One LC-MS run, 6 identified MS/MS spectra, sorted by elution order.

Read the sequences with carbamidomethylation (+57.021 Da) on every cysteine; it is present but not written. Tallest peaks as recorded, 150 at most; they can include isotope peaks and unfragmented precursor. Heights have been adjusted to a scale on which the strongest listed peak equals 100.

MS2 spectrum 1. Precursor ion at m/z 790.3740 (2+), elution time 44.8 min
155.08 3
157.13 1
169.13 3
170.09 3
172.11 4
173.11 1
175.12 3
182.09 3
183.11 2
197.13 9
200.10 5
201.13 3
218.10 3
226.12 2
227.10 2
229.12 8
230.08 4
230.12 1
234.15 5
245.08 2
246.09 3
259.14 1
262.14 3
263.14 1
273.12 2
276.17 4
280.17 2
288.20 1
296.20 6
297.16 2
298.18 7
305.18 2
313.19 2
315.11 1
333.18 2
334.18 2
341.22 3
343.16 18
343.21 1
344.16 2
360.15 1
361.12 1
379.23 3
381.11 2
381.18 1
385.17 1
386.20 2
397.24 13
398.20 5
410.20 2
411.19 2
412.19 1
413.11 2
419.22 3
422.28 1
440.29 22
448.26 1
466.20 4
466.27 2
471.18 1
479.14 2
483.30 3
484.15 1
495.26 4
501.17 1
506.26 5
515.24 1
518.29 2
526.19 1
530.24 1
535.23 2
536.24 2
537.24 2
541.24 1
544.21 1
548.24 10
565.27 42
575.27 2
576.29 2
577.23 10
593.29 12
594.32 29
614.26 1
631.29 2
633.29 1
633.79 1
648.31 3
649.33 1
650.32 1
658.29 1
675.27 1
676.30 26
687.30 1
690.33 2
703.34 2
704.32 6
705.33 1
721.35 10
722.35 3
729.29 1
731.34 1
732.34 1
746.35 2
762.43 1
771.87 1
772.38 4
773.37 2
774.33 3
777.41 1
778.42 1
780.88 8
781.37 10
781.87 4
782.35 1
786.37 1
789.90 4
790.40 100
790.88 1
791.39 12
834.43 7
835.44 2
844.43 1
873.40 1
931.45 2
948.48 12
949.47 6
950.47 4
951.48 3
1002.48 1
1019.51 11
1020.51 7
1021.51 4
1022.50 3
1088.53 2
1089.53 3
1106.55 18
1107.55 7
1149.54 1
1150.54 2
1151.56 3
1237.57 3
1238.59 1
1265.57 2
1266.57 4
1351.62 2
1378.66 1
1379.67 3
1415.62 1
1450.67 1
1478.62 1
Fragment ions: 201.13 is a2, 229.12 is b2, 230.12 is b2 isotope, 234.15 is y2, 305.18 is y3, 343.16 is b3, 344.16 is b3 isotope, 361.12 is internal DNM, 419.22 is y4, 506.26 is y5, 544.21 is b5-NH3, 575.27 is y6-H2O, 593.29 is y6, 614.26 is b6-H2O, 703.34 is y7-H2O, 704.32 is y7-NH3, 705.33 is y7-NH3 isotope, 721.35 is y7, 722.35 is y7 isotope, 729.29 is b7-NH3, 781.37 is precursor-H2O++, 781.87 is precursor-H2O++ isotope, 834.43 is y8, 835.44 is y8 isotope, 931.45 is y9-NH3, 948.48 is y9, 1002.48 is y10-NH3, 1019.51 is y10, 1020.51 is y10 isotope, 1021.51 is y10 2nd isotope, 1088.53 is y11-H2O, 1089.53 is y11-NH3, 1106.55 is y11, 1107.55 is y11 isotope, 1237.57 is y12, 1238.59 is y12 isotope, 1351.62 is y13, 1415.62 is b14-H2O
Leading candidate: LDNMSANIQSSNASK
Estimated confidence: 0.99

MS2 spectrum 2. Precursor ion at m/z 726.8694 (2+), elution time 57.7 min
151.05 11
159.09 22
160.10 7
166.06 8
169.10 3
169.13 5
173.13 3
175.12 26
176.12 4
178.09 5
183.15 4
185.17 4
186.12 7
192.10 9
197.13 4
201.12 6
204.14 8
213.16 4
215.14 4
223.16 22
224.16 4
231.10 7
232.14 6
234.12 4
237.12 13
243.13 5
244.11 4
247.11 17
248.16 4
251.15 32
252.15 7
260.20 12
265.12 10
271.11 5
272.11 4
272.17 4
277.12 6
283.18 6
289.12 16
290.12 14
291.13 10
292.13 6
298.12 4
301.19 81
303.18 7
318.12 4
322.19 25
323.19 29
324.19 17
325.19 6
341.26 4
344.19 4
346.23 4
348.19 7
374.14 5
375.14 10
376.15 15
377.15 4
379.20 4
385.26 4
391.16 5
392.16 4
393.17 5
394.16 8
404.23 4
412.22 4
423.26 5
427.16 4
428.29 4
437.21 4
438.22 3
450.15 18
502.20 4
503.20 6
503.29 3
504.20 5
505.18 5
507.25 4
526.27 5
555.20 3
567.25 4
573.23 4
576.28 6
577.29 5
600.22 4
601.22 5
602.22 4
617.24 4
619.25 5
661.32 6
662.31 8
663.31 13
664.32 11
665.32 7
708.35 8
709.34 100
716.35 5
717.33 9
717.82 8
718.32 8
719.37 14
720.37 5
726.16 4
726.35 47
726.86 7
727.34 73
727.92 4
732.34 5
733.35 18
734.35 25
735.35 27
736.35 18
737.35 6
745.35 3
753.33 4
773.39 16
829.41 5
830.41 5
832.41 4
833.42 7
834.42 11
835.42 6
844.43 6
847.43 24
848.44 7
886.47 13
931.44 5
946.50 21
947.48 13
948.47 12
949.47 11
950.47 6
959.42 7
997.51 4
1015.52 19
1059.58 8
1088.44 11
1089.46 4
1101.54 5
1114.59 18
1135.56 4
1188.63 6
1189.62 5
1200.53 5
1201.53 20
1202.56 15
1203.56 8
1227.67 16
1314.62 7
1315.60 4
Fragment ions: 175.12 is y1, 176.12 is y1 isotope, 237.12 is a2, 247.11 is b2-H2O, 265.12 is b2, 303.18 is y2, 394.16 is b3, 404.23 is y3, 719.37 is y6, 720.37 is y6 isotope, 829.41 is y7-H2O, 830.41 is y7-NH3, 847.43 is y7, 848.44 is y7 isotope, 946.50 is y8, 1059.58 is y9, 1188.63 is y10, 1189.62 is y10 isotope
Leading candidate: YTELVQSEVTQR
Estimated confidence: 0.99

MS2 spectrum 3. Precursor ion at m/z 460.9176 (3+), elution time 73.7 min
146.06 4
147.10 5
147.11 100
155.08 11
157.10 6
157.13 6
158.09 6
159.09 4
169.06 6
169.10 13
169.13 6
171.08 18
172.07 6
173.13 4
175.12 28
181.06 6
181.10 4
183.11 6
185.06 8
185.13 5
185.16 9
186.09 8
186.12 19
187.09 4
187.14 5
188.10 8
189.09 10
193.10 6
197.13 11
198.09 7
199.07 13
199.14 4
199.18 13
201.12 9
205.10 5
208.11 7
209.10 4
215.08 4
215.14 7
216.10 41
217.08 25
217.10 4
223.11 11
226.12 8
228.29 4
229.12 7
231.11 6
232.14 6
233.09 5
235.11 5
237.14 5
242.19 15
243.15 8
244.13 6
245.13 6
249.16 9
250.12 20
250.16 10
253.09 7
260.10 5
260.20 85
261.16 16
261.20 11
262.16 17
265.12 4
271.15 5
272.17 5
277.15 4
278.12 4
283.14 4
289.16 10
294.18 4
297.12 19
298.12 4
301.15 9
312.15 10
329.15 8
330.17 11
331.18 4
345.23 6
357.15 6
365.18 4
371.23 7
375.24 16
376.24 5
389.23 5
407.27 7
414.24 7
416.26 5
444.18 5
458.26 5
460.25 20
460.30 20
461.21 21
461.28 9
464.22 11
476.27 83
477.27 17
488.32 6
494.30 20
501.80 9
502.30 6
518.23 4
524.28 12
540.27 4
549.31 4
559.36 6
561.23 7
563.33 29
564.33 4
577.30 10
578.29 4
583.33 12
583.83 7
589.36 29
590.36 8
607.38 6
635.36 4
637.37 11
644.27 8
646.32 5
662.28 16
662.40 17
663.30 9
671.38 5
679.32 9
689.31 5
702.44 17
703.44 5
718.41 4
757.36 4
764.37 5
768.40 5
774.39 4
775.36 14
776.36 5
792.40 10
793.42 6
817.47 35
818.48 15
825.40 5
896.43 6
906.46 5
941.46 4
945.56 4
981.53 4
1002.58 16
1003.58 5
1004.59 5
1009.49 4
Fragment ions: 147.11 is y1, 173.13 is internal IS-CO, 183.11 is internal IS-H2O, 186.12 is internal GK, 188.10 is a2, 189.09 is internal SE-CO, 198.09 is b2-H2O, 199.07 is b2-NH3, 201.12 is internal IS, 216.10 is b2, 217.08 is internal SE, 229.12 is internal DL, 242.19 is y2-H2O, 244.13 is internal KD, 260.20 is y2, 261.20 is y2 isotope, 301.15 is internal GKD, 312.15 is internal ISE-H2O, 330.17 is internal ISE, 371.23 is y3-H2O, 414.24 is internal GKDL, 458.26 is y4-H2O, 464.22 is internal YGKD, 476.27 is y4, 477.27 is y4 isotope, 501.80 is y9++, 502.30 is y9++ isotope, 583.33 is y10++, 583.83 is y10++ isotope, 589.36 is y5, 590.36 is y5 isotope, 662.28 is b6-NH3, 702.44 is y6, 774.39 is b7-H2O, 775.36 is b7-NH3, 776.36 is b7-NH3 isotope, 792.40 is b7, 817.47 is y7, 818.48 is y7 isotope, 945.56 is y8, 1002.58 is y9
Leading candidate: TNYGKDLISELK
Estimated confidence: 0.99

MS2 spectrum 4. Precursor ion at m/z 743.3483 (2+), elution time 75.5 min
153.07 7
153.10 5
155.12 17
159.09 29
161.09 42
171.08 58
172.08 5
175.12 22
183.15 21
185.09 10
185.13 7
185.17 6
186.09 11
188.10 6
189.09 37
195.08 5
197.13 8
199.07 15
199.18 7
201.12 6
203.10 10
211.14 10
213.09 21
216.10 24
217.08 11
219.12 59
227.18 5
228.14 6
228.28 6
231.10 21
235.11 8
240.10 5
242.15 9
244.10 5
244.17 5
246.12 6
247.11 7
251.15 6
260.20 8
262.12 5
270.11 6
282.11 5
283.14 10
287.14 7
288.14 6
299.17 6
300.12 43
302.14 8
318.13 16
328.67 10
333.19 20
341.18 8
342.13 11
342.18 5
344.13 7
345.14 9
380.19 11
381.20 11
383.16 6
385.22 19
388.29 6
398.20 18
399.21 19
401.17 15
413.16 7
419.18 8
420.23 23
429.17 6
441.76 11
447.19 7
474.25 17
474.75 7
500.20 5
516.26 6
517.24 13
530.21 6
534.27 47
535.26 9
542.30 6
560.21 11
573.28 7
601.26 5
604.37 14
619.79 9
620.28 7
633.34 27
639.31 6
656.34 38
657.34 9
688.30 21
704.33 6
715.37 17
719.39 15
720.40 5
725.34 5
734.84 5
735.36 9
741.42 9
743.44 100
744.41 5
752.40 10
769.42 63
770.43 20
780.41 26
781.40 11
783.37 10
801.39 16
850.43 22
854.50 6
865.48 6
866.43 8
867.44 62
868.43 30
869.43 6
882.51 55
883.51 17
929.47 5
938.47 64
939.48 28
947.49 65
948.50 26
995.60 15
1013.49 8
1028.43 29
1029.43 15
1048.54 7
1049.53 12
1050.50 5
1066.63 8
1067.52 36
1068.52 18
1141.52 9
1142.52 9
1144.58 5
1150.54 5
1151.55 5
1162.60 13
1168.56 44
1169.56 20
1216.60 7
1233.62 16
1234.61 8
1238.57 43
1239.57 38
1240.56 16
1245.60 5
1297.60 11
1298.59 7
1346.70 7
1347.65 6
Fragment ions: 159.09 is immonium W, 161.09 is a2, 171.08 is b2-H2O, 172.08 is b2-H2O isotope, 189.09 is b2, 300.12 is b3-H2O, 302.14 is internal TEA, 318.13 is b3, 333.19 is y2, 401.17 is b4-H2O, 419.18 is b4, 420.23 is y3, 516.26 is y4-H2O, 517.24 is y4-NH3, 530.21 is b5-H2O, 534.27 is y4, 633.34 is y5, 734.84 is precursor-NH3++, 780.41 is y6, 867.44 is y7, 938.47 is y8, 939.48 is y8 isotope, 1067.52 is y9, 1068.52 is y9 isotope, 1168.56 is y10, 1169.56 is y10 isotope, 1297.60 is y11
Leading candidate: TSETEASFVNSWK
Estimated confidence: 0.99

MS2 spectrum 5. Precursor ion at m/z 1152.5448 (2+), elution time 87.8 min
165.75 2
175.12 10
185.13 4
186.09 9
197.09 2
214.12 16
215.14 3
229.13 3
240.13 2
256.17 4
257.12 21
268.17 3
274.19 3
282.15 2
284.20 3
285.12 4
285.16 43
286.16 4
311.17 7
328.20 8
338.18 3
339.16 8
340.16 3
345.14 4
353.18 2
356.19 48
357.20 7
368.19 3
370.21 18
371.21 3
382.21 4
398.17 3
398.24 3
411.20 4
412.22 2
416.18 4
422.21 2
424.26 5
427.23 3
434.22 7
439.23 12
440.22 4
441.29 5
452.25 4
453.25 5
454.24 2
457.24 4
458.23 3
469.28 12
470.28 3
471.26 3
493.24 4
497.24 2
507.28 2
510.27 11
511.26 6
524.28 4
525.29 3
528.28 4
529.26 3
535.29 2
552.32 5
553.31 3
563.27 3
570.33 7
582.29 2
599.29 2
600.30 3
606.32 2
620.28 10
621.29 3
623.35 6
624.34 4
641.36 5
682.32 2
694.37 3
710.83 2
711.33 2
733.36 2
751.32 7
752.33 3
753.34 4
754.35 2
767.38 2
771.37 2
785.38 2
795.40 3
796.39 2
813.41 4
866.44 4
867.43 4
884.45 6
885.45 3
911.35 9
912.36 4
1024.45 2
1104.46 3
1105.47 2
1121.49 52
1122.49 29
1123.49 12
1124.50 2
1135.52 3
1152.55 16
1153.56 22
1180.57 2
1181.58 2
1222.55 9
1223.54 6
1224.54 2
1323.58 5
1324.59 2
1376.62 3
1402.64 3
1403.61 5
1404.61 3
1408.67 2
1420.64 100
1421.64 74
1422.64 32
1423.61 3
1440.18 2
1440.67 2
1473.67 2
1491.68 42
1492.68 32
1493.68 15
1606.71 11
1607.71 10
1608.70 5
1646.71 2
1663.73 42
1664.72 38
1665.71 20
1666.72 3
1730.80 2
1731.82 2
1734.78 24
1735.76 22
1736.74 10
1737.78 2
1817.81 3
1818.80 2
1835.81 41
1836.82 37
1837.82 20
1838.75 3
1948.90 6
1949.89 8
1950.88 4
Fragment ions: 175.12 is y1, 185.13 is internal AI, 186.09 is internal NA, 197.09 is b2-NH3, 214.12 is b2, 215.14 is internal IT, 256.17 is internal AAI, 257.12 is internal NAA, 274.19 is y2, 285.16 is b3, 286.16 is b3 isotope, 328.20 is a4, 338.18 is b4-H2O, 339.16 is b4-NH3, 340.16 is b4-NH3 isotope, 345.14 is internal TAGD, 356.19 is b4, 370.21 is internal NAAI, 371.21 is internal NAAI isotope, 434.22 is y3, 441.29 is a5, 452.25 is b5-NH3, 469.28 is b5, 470.28 is b5 isotope, 552.32 is b6-H2O, 570.33 is b6, 620.28 is y5, 621.29 is y5 isotope, 623.35 is b7-H2O, 624.34 is b7-NH3, 641.36 is b7, 710.83 is y12++, 711.33 is y12++ isotope, 751.32 is y6, 752.33 is y6 isotope, 795.40 is b9-H2O, 796.39 is b9-NH3, 813.41 is b9, 866.44 is b10-H2O, 867.43 is b10-NH3, 884.45 is b10, 885.45 is b10 isotope, 911.35 is y7, 1024.45 is y8, 1104.46 is y9-NH3, 1105.47 is y9-NH3 isotope, 1121.49 is y9, 1122.49 is y9 isotope, 1123.49 is y9 2nd isotope, 1124.50 is y9 3rd isotope, 1152.55 is precursor++, 1222.55 is y10, 1323.58 is y11, 1324.59 is y11 isotope, 1402.64 is y12-H2O, 1403.61 is y12-NH3, 1404.61 is y12-NH3 isotope, 1420.64 is y12, 1421.64 is y12 isotope, 1422.64 is y12 2nd isotope, 1473.67 is y13-H2O, 1491.68 is y13, 1492.68 is y13 isotope, 1493.68 is y13 2nd isotope, 1606.71 is y14, 1607.71 is y14 isotope, 1608.70 is y14 2nd isotope, 1646.71 is y15-NH3, 1663.73 is y15, 1734.78 is y16, 1817.81 is y17-H2O, 1835.81 is y17, 1836.82 is y17 isotope, 1837.82 is y17 2nd isotope, 1948.90 is y18, 1949.89 is y18 isotope, 1950.88 is y18 2nd isotope
Leading candidate: VNAAITAGDAPTTPLCMGECVR
Estimated confidence: 0.99

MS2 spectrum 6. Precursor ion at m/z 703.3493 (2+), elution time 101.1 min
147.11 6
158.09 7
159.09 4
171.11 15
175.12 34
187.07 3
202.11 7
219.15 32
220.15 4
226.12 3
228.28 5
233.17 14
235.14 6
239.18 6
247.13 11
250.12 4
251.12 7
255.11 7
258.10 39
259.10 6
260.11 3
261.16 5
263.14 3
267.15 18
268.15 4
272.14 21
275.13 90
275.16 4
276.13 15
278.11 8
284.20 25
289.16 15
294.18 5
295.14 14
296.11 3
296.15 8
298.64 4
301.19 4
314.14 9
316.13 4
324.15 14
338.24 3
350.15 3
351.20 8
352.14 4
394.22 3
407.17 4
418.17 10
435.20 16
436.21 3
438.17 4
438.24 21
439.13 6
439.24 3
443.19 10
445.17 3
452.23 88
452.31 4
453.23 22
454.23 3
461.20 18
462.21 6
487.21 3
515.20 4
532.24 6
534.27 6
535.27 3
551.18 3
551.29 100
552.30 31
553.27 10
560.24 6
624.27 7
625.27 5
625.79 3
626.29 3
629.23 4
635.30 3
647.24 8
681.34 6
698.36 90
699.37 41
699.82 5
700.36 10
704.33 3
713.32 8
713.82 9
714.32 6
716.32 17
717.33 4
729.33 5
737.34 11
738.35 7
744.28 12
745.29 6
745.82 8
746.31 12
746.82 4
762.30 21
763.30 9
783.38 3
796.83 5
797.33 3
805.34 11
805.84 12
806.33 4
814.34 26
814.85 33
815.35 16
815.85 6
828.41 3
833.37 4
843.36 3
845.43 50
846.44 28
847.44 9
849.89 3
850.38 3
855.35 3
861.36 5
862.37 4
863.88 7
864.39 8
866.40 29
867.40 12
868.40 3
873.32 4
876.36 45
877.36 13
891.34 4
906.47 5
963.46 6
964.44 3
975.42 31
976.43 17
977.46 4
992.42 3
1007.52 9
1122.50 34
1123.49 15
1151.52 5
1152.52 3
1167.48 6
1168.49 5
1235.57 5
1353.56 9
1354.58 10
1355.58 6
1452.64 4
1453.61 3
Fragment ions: 147.11 is y1, 171.11 is b2, 284.20 is b3, 294.18 is y2, 350.15 is y6-NH3++, 351.20 is y3, 438.24 is y4, 439.24 is y4 isotope, 553.27 is y5, 716.32 is y6, 717.33 is y6 isotope, 876.36 is y7, 877.36 is y7 isotope, 975.42 is y8, 976.43 is y8 isotope, 1122.50 is y9, 1123.49 is y9 isotope, 1235.57 is y10
Leading candidate: GLIFVCYDSGFK
Estimated confidence: 0.90

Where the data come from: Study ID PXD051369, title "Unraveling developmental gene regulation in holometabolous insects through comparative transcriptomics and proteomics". Sample origin: Bombyx mori. The sample: material: whole animal; time: egg, freshly laid (white); stage: egg. Peptides were produced with trypsin as the protease. The instrument was Orbitrap Exploris 480, and the fragmentation method was HCD.